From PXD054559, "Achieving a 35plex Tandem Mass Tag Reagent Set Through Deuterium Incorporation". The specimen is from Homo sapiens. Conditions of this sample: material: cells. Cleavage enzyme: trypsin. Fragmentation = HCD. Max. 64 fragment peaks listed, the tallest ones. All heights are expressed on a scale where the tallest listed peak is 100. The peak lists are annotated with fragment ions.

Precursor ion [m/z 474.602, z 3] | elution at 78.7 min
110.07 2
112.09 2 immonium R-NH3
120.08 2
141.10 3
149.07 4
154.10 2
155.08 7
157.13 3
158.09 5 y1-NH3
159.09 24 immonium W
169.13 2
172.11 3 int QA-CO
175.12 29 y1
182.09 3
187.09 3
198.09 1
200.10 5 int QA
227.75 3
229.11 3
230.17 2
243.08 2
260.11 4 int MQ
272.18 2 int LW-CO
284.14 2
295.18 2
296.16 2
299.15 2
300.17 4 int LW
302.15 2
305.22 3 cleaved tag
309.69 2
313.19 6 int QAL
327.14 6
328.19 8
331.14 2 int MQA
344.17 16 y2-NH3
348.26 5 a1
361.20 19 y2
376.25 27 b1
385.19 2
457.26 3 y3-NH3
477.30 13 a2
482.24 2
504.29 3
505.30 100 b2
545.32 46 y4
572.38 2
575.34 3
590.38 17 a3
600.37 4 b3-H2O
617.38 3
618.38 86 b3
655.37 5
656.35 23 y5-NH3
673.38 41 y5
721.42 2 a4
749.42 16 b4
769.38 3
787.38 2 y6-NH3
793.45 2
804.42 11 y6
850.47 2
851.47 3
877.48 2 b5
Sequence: [TMTpro]-AELMQALWR (almost certain)
PTMs: a TMTpro tag on the N-terminus
Intensity explained: 85%
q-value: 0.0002
Protein match: Transformation/transcription domain-associated protein (TRRAP, Q9Y4A5)
Neutral mass: 1420.784 Da
Order taken from the database: A6-L7